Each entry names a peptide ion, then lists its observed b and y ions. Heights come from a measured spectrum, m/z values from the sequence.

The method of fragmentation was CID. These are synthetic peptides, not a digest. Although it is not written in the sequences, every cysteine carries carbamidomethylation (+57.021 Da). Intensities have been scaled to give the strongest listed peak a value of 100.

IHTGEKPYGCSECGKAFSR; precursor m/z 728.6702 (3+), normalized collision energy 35
m/z=251.150 | abundance=9 | ann=b2
m/z=352.198 | abundance=3 | ann=b3
m/z=409.219 | abundance=1 | ann=y3
m/z=413.205 | abundance=3 | ann=y7^2+
m/z=480.257 | abundance=5 | ann=y4
m/z=521.243 | abundance=3 | ann=y9^2+
m/z=538.262 | abundance=2 | ann=b5
m/z=601.258 | abundance=6 | ann=y10^2+
m/z=608.352 | abundance=2 | ann=y5
m/z=615.782 | abundance=3 | ann=b11^2+
m/z=629.769 | abundance=4 | ann=y11^2+
m/z=665.373 | abundance=5 | ann=y6
m/z=666.357 | abundance=4 | ann=b6
m/z=680.304 | abundance=6 | ann=b12^2+
m/z=711.300 | abundance=15 | ann=y12^2+
m/z=760.319 | abundance=16 | ann=b13^2+
m/z=823.874 | abundance=13 | ann=y14^2+
m/z=825.404 | abundance=6 | ann=y7
m/z=852.877 | abundance=2 | ann=b15^2+
m/z=888.396 | abundance=4 | ann=y15^2+
m/z=916.906 | abundance=31 | ann=y16^2+
m/z=926.473 | abundance=2 | ann=b8
m/z=954.446 | abundance=3 | ann=y8
m/z=967.430 | abundance=100 | ann=y17^2+
m/z=983.495 | abundance=3 | ann=b9
m/z=1005.446 | abundance=2 | ann=b18^2+
m/z=1035.960 | abundance=2 | ann=y18^2+
m/z=1041.478 | abundance=3 | ann=y9
m/z=1518.646 | abundance=2 | ann=y13
m/z=1519.630 | abundance=1 | ann=b13

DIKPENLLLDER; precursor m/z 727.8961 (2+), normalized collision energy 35
m/z=304.162 | abundance=16 | ann=y2
m/z=419.188 | abundance=2 | ann=y3
m/z=532.273 | abundance=2 | ann=y4
m/z=549.793 | abundance=4 | ann=y9^2+
m/z=583.309 | abundance=1 | ann=b5
m/z=613.841 | abundance=38 | ann=y10^2+
m/z=640.840 | abundance=3 | ann=b11^2+
m/z=645.357 | abundance=4 | ann=y5
m/z=670.383 | abundance=55 | ann=y11^2+
m/z=758.441 | abundance=1 | ann=y6
m/z=872.484 | abundance=3 | ann=y7
m/z=923.520 | abundance=5 | ann=b8
m/z=1001.526 | abundance=2 | ann=y8
m/z=1036.604 | abundance=3 | ann=b9
m/z=1098.579 | abundance=100 | ann=y9
m/z=1151.631 | abundance=21 | ann=b10
m/z=1226.674 | abundance=2 | ann=y10
m/z=1280.673 | abundance=1 | ann=b11

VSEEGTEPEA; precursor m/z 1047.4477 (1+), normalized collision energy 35
m/z=316.150 | abundance=2 | ann=y3
m/z=445.193 | abundance=4 | ann=y4
m/z=546.241 | abundance=4 | ann=y5
m/z=603.262 | abundance=5 | ann=y6
m/z=732.305 | abundance=100 | ann=y7
m/z=829.357 | abundance=4 | ann=b8
m/z=861.347 | abundance=6 | ann=y8
m/z=948.379 | abundance=1 | ann=y9
m/z=958.400 | abundance=30 | ann=b9

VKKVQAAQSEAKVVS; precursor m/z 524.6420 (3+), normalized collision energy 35
m/z=205.118 | abundance=5 | ann=y2
m/z=228.171 | abundance=6 | ann=b2
m/z=304.187 | abundance=2 | ann=y3
m/z=327.719 | abundance=3 | ann=b6^2+
m/z=356.266 | abundance=3 | ann=b3
m/z=360.200 | abundance=3 | ann=y7^2+
m/z=363.237 | abundance=8 | ann=b7^2+
m/z=424.230 | abundance=4 | ann=y8^2+
m/z=427.266 | abundance=23 | ann=b8^2+
m/z=432.282 | abundance=4 | ann=y4
m/z=455.334 | abundance=5 | ann=b4
m/z=459.748 | abundance=3 | ann=y9^2+
m/z=470.782 | abundance=7 | ann=b9^2+
m/z=495.267 | abundance=4 | ann=y10^2+
m/z=503.319 | abundance=18 | ann=y5
m/z=535.304 | abundance=10 | ann=b10^2+
m/z=559.296 | abundance=2 | ann=y11^2+
m/z=570.822 | abundance=10 | ann=b11^2+
m/z=583.393 | abundance=5 | ann=b5
m/z=608.830 | abundance=2 | ann=y12^2+
m/z=632.361 | abundance=9 | ann=y6
m/z=634.870 | abundance=26 | ann=b12^2+
m/z=654.430 | abundance=7 | ann=b6
m/z=672.878 | abundance=23 | ann=y13^2+
m/z=684.404 | abundance=34 | ann=b13^2+
m/z=719.393 | abundance=30 | ann=y7
m/z=725.467 | abundance=21 | ann=b7
m/z=733.938 | abundance=100 | ann=b14^2+
m/z=736.925 | abundance=5 | ann=y14^2+
m/z=847.452 | abundance=6 | ann=y8
m/z=853.525 | abundance=3 | ann=b8

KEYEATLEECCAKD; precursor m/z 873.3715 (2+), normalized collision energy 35
m/z=258.145 | abundance=4 | ann=b2
m/z=262.140 | abundance=7 | ann=y2
m/z=333.177 | abundance=7 | ann=y3
m/z=418.213 | abundance=1 | ann=b7^2+
m/z=421.208 | abundance=10 | ann=b3
m/z=456.165 | abundance=4 | ann=y7^2+
m/z=493.208 | abundance=23 | ann=y4
m/z=512.707 | abundance=2 | ann=y8^2+
m/z=547.256 | abundance=4 | ann=b9^2+
m/z=550.251 | abundance=20 | ann=b4
m/z=563.231 | abundance=4 | ann=y9^2+
m/z=598.750 | abundance=5 | ann=y10^2+
m/z=621.288 | abundance=40 | ann=b5
m/z=627.271 | abundance=9 | ann=b10^2+
m/z=653.238 | abundance=58 | ann=y5
m/z=663.271 | abundance=2 | ann=y11^2+
m/z=707.287 | abundance=7 | ann=b11^2+
m/z=722.336 | abundance=53 | ann=b6
m/z=742.805 | abundance=7 | ann=b12^2+
m/z=744.803 | abundance=2 | ann=y12^2+
m/z=782.281 | abundance=95 | ann=y6
m/z=806.853 | abundance=32 | ann=b13^2+
m/z=809.324 | abundance=21 | ann=y13^2+
m/z=835.420 | abundance=77 | ann=b7
m/z=911.323 | abundance=100 | ann=y7
m/z=964.462 | abundance=65 | ann=b8
m/z=1024.407 | abundance=83 | ann=y8
m/z=1093.505 | abundance=56 | ann=b9
m/z=1125.455 | abundance=100 | ann=y9
m/z=1196.492 | abundance=92 | ann=y10
m/z=1253.535 | abundance=23 | ann=b10
m/z=1325.535 | abundance=36 | ann=y11
m/z=1413.566 | abundance=25 | ann=b11
m/z=1484.603 | abundance=89 | ann=b12
m/z=1488.598 | abundance=70 | ann=y12
m/z=1617.641 | abundance=41 | ann=y13

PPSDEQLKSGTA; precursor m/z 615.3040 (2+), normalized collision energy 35
m/z=191.103 | abundance=2 | ann=y2
m/z=195.113 | abundance=2 | ann=b2
m/z=282.145 | abundance=5 | ann=b3
m/z=335.156 | abundance=2 | ann=y4
m/z=397.172 | abundance=35 | ann=b4
m/z=417.222 | abundance=1 | ann=y8^2+
m/z=448.230 | abundance=2 | ann=b8^2+
m/z=463.251 | abundance=22 | ann=y5
m/z=474.735 | abundance=2 | ann=y9^2+
m/z=491.746 | abundance=23 | ann=b9^2+
m/z=518.251 | abundance=5 | ann=y10^2+
m/z=520.256 | abundance=14 | ann=b10^2+
m/z=526.214 | abundance=18 | ann=b5
m/z=566.778 | abundance=100 | ann=y11^2+
m/z=570.780 | abundance=34 | ann=b11^2+
m/z=576.335 | abundance=12 | ann=y6
m/z=654.273 | abundance=14 | ann=b6
m/z=704.394 | abundance=9 | ann=y7
m/z=767.357 | abundance=55 | ann=b7
m/z=833.436 | abundance=20 | ann=y8
m/z=895.452 | abundance=58 | ann=b8
m/z=948.463 | abundance=5 | ann=y9
m/z=982.484 | abundance=3 | ann=b9
m/z=1035.495 | abundance=8 | ann=y10
m/z=1039.505 | abundance=3 | ann=b10
m/z=1132.548 | abundance=15 | ann=y11

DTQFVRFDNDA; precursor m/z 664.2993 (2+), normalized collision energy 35
m/z=205.082 | abundance=4 | ann=y2
m/z=217.082 | abundance=2 | ann=b2
m/z=319.125 | abundance=8 | ann=y3
m/z=345.140 | abundance=12 | ann=b3
m/z=418.698 | abundance=2 | ann=y7^2+
m/z=434.152 | abundance=7 | ann=y4
m/z=492.209 | abundance=34 | ann=b4
m/z=505.241 | abundance=1 | ann=b8^2+
m/z=556.262 | abundance=27 | ann=y9^2+
m/z=562.262 | abundance=29 | ann=b9^2+
m/z=581.220 | abundance=35 | ann=y5
m/z=591.277 | abundance=53 | ann=b5
m/z=606.786 | abundance=32 | ann=y10^2+
m/z=619.775 | abundance=100 | ann=b10^2+
m/z=737.321 | abundance=78 | ann=y6
m/z=747.378 | abundance=58 | ann=b6
m/z=836.390 | abundance=38 | ann=y7
m/z=894.447 | abundance=28 | ann=b7
m/z=983.458 | abundance=43 | ann=y8
m/z=1009.474 | abundance=24 | ann=b8
m/z=1111.517 | abundance=6 | ann=y9
m/z=1123.517 | abundance=19 | ann=b9
m/z=1212.564 | abundance=1 | ann=y10

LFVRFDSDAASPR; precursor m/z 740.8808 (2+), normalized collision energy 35
m/z=261.160 | abundance=3 | ann=b2
m/z=272.172 | abundance=10 | ann=y2
m/z=359.204 | abundance=26 | ann=y3
m/z=360.228 | abundance=7 | ann=b3
m/z=430.241 | abundance=2 | ann=y4
m/z=433.232 | abundance=1 | ann=b7^2+
m/z=483.220 | abundance=4 | ann=y9^2+
m/z=490.745 | abundance=2 | ann=b8^2+
m/z=501.278 | abundance=92 | ann=y5
m/z=516.329 | abundance=7 | ann=b4
m/z=526.264 | abundance=4 | ann=b9^2+
m/z=561.270 | abundance=3 | ann=y10^2+
m/z=605.299 | abundance=6 | ann=b11^2+
m/z=610.805 | abundance=7 | ann=y11^2+
m/z=616.305 | abundance=6 | ann=y6
m/z=653.825 | abundance=2 | ann=b12^2+
m/z=663.398 | abundance=3 | ann=b5
m/z=684.339 | abundance=12 | ann=y12^2+
m/z=703.337 | abundance=42 | ann=y7
m/z=778.425 | abundance=44 | ann=b6
m/z=818.364 | abundance=8 | ann=y8
m/z=865.457 | abundance=2 | ann=b7
m/z=965.432 | abundance=17 | ann=y9
m/z=980.484 | abundance=100 | ann=b8
m/z=1051.521 | abundance=4 | ann=b9
m/z=1121.533 | abundance=20 | ann=y10
m/z=1122.558 | abundance=23 | ann=b10
m/z=1209.590 | abundance=22 | ann=b11
m/z=1306.643 | abundance=7 | ann=b12

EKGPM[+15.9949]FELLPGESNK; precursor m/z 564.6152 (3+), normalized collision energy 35
m/z=258.145 | abundance=1 | ann=b2
m/z=316.156 | abundance=59 | ann=y6^2+
m/z=372.698 | abundance=5 | ann=y7^2+
m/z=418.186 | abundance=1 | ann=b7^2+
m/z=474.728 | abundance=5 | ann=b8^2+
m/z=477.230 | abundance=2 | ann=y4
m/z=531.270 | abundance=46 | ann=b9^2+
m/z=534.252 | abundance=8 | ann=y5
m/z=579.797 | abundance=3 | ann=b10^2+
m/z=631.305 | abundance=100 | ann=y6
m/z=672.829 | abundance=1 | ann=b12^2+
m/z=716.345 | abundance=1 | ann=b13^2+
m/z=717.850 | abundance=3 | ann=y13^2+
m/z=744.389 | abundance=7 | ann=y7
m/z=773.366 | abundance=3 | ann=b14^2+
m/z=835.365 | abundance=1 | ann=b7
m/z=857.473 | abundance=3 | ann=y8
m/z=948.450 | abundance=4 | ann=b8
m/z=1061.534 | abundance=13 | ann=b9

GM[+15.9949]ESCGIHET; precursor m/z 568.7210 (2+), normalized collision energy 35
m/z=205.064 | abundance=16 | ann=b2
m/z=249.108 | abundance=4 | ann=y2
m/z=334.107 | abundance=11 | ann=b3
m/z=358.655 | abundance=3 | ann=y6^2+
m/z=386.167 | abundance=76 | ann=y3
m/z=402.171 | abundance=3 | ann=y7^2+
m/z=421.139 | abundance=11 | ann=b4
m/z=444.671 | abundance=5 | ann=b8^2+
m/z=466.693 | abundance=5 | ann=y8^2+
m/z=499.251 | abundance=13 | ann=y4
m/z=509.192 | abundance=100 | ann=b9^2+
m/z=540.210 | abundance=20 | ann=y9^2+
m/z=556.273 | abundance=49 | ann=y5
m/z=581.169 | abundance=7 | ann=b5
m/z=638.191 | abundance=3 | ann=b6
m/z=716.303 | abundance=32 | ann=y6
m/z=751.275 | abundance=53 | ann=b7
m/z=803.335 | abundance=54 | ann=y7
m/z=888.334 | abundance=8 | ann=b8
m/z=932.378 | abundance=61 | ann=y8
m/z=1017.376 | abundance=7 | ann=b9

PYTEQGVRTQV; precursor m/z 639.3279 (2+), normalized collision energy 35
m/z=246.145 | abundance=1 | ann=y2
m/z=261.123 | abundance=20 | ann=b2
m/z=330.195 | abundance=2 | ann=y6^2+
m/z=347.193 | abundance=8 | ann=y3
m/z=362.171 | abundance=10 | ann=b3
m/z=394.225 | abundance=3 | ann=y7^2+
m/z=458.746 | abundance=2 | ann=y8^2+
m/z=466.235 | abundance=5 | ann=b8^2+
m/z=491.214 | abundance=17 | ann=b4
m/z=503.294 | abundance=65 | ann=y4
m/z=509.270 | abundance=5 | ann=y9^2+
m/z=516.759 | abundance=4 | ann=b9^2+
m/z=580.788 | abundance=100 | ann=b10^2+
m/z=590.801 | abundance=12 | ann=y10^2+
m/z=602.362 | abundance=13 | ann=y5
m/z=619.272 | abundance=15 | ann=b5
m/z=659.383 | abundance=46 | ann=y6
m/z=676.294 | abundance=5 | ann=b6
m/z=775.362 | abundance=17 | ann=b7
m/z=787.442 | abundance=33 | ann=y7
m/z=916.485 | abundance=14 | ann=y8
m/z=931.463 | abundance=20 | ann=b8
m/z=1017.532 | abundance=52 | ann=y9
m/z=1032.511 | abundance=6 | ann=b9
m/z=1180.596 | abundance=4 | ann=y10